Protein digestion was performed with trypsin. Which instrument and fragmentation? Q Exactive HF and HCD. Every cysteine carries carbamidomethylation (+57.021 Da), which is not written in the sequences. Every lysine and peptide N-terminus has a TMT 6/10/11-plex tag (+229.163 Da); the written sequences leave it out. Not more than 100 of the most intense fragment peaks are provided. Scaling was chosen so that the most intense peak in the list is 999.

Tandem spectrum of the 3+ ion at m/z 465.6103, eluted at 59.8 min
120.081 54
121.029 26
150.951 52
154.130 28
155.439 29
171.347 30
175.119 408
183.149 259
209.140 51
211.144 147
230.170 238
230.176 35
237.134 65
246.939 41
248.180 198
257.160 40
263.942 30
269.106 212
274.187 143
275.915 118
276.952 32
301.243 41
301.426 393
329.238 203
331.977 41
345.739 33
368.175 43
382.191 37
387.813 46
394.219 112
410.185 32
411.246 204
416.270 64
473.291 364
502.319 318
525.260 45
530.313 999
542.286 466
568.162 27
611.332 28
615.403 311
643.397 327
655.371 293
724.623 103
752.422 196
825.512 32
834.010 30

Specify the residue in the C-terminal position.
R (arginine).

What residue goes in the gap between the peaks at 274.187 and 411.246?
The match is histidine (H): gap 137.059, residue mass 137.059.

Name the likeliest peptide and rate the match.
VSGGLPLMHVR
Certainty: confident

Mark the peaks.
mz,ion
175.119,y1
183.149,LP-CO internal
209.140,HV-CO internal
211.144,LP internal
230.170,intact tag
237.134,HV internal
257.160,y2-NH3
269.106,MH internal
274.187,y2
301.243,a1
329.238,b1
368.175,MHV internal
382.191,LMH internal
394.219,y3-NH3
411.246,y3
416.270,b2
473.291,b3
502.319,a4
525.260,y4-NH3
530.313,b4
542.286,y4
615.403,a5
643.397,b5
655.371,y5
752.422,y6

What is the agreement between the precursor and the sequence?
Theoretical m/z 465.6095; mass error +1.7 ppm.